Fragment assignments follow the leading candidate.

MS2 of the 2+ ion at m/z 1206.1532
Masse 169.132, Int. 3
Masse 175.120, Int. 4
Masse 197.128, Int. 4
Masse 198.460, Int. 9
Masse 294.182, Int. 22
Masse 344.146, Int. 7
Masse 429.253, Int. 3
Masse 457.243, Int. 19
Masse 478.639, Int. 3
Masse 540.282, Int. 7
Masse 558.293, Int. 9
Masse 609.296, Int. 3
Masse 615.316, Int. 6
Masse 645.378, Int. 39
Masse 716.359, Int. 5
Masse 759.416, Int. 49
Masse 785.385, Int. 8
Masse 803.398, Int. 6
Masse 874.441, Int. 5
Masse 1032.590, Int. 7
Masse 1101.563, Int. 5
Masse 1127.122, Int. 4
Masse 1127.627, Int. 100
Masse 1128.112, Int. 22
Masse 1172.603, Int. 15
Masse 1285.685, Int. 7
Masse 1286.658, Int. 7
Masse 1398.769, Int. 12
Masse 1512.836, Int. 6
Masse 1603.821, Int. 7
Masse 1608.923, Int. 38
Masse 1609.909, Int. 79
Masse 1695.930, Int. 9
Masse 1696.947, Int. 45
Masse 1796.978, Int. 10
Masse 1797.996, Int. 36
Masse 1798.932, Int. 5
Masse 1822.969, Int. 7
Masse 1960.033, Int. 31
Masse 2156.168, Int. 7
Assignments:
y1: 175.120
y5: 645.378
y6: 759.416
y7: 874.441
y9: 1101.563
y10: 1172.603
y11: 1285.685
y12: 1398.769
y14: 1608.923
y15: 1695.930
y16: 1796.978
y17: 1960.033
y19: 2156.168
y20^2: 1127.122
b6: 615.316
b7: 716.359
b8: 803.398
b8-H2O: 785.385
internal PPV: 294.182
internal PPVY: 457.243
internal PPVYT: 558.293
Candidates, best first:
1. ASPPVYTSPILLANLDNPPYLR - 99%
Mods: none
Precursor mass error: +0.9 ppm
Bonds covered: 14 of 21
Source protein: Peroxisomal ATPase PEX6 (SMACR_01643, A0A8S9A059)
Protein positions: 495-516
Organism: Sordaria macrospora
Neutral mass: 2410.292 Da

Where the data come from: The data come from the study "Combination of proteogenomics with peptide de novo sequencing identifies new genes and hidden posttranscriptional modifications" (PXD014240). Sample from Sordaria macrospora. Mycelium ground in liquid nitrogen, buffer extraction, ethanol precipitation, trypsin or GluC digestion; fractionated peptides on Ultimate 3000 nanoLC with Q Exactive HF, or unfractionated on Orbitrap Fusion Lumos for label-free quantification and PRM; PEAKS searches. Sample conditions: strain: R19027 (wild type); genotype: wild type; genome: PRJNA391581; material: mycelium; time: 7 days; medium: BMM liquid medium; method: trypsin digestion, pH 8. Digestion enzyme: trypsin.